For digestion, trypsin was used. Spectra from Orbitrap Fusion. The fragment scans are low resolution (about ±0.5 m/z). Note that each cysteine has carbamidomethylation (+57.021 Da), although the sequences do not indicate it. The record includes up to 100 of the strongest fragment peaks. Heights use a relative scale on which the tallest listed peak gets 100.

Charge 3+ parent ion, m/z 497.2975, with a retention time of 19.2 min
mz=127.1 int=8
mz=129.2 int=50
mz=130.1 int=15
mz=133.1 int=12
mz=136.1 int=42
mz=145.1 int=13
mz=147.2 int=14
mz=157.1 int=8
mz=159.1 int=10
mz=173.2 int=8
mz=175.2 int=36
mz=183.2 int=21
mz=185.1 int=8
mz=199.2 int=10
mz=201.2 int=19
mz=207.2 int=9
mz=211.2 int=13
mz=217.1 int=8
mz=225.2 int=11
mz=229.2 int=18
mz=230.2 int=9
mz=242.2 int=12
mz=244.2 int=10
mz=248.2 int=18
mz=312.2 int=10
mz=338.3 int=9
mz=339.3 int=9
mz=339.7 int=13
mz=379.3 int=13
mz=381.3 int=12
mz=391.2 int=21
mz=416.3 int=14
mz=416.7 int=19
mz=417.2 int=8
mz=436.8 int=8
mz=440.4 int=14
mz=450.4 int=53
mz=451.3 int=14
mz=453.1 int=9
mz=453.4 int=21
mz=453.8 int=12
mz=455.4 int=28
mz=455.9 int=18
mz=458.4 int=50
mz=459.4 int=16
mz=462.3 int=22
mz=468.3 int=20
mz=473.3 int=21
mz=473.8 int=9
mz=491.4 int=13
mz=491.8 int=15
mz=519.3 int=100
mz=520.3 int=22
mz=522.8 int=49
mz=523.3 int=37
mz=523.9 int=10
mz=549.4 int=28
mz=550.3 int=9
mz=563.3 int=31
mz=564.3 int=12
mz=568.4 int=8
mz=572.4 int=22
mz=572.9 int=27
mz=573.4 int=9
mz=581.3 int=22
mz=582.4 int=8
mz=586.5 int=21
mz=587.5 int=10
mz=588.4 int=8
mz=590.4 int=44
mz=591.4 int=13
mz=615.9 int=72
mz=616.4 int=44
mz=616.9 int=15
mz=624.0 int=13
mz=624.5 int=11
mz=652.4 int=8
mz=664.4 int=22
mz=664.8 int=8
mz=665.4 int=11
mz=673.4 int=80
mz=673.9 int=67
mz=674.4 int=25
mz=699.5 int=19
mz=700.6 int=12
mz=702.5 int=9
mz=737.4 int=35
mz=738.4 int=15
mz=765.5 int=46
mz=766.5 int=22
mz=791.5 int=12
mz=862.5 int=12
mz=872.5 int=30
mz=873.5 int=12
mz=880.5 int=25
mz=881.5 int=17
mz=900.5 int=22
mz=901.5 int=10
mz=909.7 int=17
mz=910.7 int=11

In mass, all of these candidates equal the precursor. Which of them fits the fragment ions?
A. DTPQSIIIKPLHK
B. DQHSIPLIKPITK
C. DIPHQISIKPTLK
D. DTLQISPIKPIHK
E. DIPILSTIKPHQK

B, peptide DQHSIPLIKPITK. b and y ions matched to peaks: 4 for A, 16 for B, 12 for C, 6 for D and 4 for E.

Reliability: 99%
Peak assignments: {"y1-H2O": 129.2, "y1": 147.2, "b2": 244.2, "y2": 248.2, "b6²⁺": 339.7, "b3": 381.3, "y8²⁺": 455.4, "y4": 458.4, "y4 13C": 459.4, "b4": 468.3, "b5-H2O": 563.3, "b5-H2O 13C": 564.3, "b5": 581.3, "b5 13C": 582.4, "y5": 586.5, "y5 13C": 587.5, "y11²⁺": 624.0, "y6": 699.5, "b7": 791.5, "y8": 909.7, "y8 13C": 910.7}